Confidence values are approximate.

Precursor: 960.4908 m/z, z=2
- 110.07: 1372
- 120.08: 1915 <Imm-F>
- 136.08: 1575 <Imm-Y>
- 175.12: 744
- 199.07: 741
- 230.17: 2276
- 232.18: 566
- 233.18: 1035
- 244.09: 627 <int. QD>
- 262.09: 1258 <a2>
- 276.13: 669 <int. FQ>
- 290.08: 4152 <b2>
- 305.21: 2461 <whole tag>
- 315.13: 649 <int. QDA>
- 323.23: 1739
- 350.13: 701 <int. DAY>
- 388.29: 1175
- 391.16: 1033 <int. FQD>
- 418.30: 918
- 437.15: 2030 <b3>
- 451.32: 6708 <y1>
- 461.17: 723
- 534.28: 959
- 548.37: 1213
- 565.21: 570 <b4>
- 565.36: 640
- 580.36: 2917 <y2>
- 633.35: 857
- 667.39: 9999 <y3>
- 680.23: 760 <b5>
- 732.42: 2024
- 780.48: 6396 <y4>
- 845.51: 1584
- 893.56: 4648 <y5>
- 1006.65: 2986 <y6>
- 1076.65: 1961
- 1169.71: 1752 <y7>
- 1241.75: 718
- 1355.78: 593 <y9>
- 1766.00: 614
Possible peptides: {"C[Carbamidomethyl]EFQDAYLLISEK[TMTpro]": "99%"}
Molecular formula: C80[13C]7H135N17[15N]2O27S | Calculated mass: 1918.9671 Da | Precursor error: -0.0 ppm | Backbone bonds with an ion: 11 of 12 | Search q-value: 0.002 | From protein: 60 kDa heat shock protein, mitochondrial (HSPD1, A0A9F2RBB2) | Location: 237-249 | Protein's organism: Python bivittatus | Order not shown by the fragments: C1-E2

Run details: Species sampled: Python bivittatus. The sample: material: heart ventricle tissue; mixed: pooled feeding timepoints (TMT multiplex). Protease: trypsin. Tandem mass spectra were obtained on Q Exactive HF-X. These are deconvoluted peaks, so an ion of higher charge, the precursor included, can appear at its 1+ m/z.